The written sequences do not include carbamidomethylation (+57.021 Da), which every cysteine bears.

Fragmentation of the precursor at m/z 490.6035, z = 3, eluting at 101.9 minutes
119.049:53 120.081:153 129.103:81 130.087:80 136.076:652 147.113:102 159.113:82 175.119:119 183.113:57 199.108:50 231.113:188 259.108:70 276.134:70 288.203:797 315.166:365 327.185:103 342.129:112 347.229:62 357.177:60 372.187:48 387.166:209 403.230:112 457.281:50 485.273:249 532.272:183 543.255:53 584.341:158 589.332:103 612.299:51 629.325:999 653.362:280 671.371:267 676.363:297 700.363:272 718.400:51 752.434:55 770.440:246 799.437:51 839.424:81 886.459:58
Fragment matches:
y(1)	175.119
y(2)	288.203
y(5) 2+	315.166
b(7)-H2O 2+	327.185
PED internal	342.129
GDAL internal	357.177
b(4)	372.187
y(3)	403.230
b(5)	485.273
y(4)	532.272
b(6)	584.341
y(5)-NH3	612.299
y(5)	629.325
b(7)-H2O	653.362
b(7)	671.371
y(6)	700.363
b(8)-H2O	752.434
b(8)	770.440
y(7)	799.437
y(8)	886.459
First choice: KGDALVSVAPEDLR
Certainty: very strong, 99%
Formula: C63H108N18O22; Monoisotopic mass: 1468.7886 Da; Precursor error: +0.1 ppm; Bond coverage: 10 of 13; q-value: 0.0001; Measured neutral mass: 1468.789 Da; Order not fixed by the main ion series: K1-A4
Looks chimeric with: EFQVGAYSNQSIK, 3+, precursor 490.91. Ions: y(1) 147.113, y(3) 347.229, y(5) 589.332, y(6) 676.363, y(7) 839.424

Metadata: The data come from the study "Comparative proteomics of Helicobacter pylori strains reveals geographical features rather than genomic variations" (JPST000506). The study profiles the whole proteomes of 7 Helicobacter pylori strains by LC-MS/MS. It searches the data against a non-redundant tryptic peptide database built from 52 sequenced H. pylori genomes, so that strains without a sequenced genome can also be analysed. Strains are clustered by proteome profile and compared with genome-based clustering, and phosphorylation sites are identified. Recorded for this sample: organism: Helicobacter pylori. Digestion was done with trypsin.